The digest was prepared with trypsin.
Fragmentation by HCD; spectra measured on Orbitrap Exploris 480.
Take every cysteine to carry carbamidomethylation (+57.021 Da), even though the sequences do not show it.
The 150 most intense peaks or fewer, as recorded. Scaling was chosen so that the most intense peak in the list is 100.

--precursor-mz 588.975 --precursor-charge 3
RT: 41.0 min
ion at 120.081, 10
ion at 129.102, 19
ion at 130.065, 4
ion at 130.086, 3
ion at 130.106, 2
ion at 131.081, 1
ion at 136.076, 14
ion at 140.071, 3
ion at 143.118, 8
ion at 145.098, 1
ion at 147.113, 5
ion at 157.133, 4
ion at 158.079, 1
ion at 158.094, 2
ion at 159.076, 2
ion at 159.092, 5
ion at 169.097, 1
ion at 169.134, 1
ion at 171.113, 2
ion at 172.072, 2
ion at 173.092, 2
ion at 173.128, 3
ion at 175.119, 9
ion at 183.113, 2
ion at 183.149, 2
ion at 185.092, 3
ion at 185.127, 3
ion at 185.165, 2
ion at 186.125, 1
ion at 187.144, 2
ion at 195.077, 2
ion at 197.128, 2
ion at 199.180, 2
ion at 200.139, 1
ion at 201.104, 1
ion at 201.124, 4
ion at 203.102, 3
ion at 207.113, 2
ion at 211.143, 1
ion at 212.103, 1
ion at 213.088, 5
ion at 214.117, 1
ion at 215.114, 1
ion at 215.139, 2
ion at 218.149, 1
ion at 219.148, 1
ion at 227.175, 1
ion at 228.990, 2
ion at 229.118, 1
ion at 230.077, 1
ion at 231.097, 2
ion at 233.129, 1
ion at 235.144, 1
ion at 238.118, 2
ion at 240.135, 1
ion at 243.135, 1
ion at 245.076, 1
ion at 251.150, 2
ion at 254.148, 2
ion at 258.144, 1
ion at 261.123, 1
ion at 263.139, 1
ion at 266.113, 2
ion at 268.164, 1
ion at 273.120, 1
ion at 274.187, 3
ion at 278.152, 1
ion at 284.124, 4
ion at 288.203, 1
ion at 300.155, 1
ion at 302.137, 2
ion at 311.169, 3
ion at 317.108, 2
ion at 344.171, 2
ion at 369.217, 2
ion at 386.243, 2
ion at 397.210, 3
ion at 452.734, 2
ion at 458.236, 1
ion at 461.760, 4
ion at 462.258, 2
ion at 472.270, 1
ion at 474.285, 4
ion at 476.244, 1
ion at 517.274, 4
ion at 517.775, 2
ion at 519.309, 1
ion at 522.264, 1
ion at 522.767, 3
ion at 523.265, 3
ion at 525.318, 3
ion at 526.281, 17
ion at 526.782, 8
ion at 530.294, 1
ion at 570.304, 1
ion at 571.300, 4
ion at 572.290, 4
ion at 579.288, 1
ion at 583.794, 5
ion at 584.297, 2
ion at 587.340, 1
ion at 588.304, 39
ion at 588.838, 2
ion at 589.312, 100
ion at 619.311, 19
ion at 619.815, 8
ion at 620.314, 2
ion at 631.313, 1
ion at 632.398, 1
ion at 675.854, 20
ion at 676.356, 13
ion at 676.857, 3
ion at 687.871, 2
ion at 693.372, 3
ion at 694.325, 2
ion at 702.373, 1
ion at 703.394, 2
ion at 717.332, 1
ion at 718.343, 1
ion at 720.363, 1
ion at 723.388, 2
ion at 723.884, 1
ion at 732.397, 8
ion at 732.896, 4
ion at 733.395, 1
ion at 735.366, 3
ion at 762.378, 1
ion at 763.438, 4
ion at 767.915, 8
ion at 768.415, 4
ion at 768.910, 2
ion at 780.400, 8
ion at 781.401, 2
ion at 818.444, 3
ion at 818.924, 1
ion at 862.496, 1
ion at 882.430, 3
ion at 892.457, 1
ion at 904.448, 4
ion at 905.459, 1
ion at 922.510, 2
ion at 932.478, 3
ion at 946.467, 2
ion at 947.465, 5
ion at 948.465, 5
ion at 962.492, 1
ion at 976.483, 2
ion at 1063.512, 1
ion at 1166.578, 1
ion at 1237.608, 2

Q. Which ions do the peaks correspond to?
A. 675.854 y12++, 619.311 y11++, 526.281 y9++, 676.356 y12++ M+1, 120.081 imm(F), 175.119 y1, 780.400 y7, 619.815 y11++ M+1, 767.915 y14++, 732.397 y13++, 526.782 y9++ M+1, 583.794 y10++, 213.088 b2-H2O, 461.760 y8++, 284.124 b3-H2O, 768.415 y14++ M+1, 517.274 y9-H2O++, 732.896 y13++ M+1, 157.133 internal AL-CO, 203.102 a2, 693.372 y6, 185.127 internal AL, 676.857 y12++ M+2, 818.444 y15++, 397.210 b4-H2O, 584.297 y10++ M+1, 781.401 y7 M+1, 173.092 internal TA, 620.314 y11++ M+2, 199.180 internal LL-CO, 158.094 y1-NH3, 302.137 b3, 231.097 b2, 1237.608 y11, 922.510 y8, 517.775 y9-H2O++ M+1, 723.388 y13-H2O++, 462.258 y8++ M+1, 1166.578 y10, 288.203 y2, 227.175 internal LL, 733.395 y13++ M+2, 300.155 internal LAD, 245.076 internal DE, 723.884 y13-H2O++ M+1, 145.098 internal TA-CO

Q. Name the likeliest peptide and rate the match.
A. ETALLADEK(+14.02)SGFSNIR (90%)

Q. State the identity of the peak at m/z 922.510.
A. m/z 922.510 is y8: the last 8 residues (KSGFSNIR), charge 1+.

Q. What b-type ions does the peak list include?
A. b2 and b3.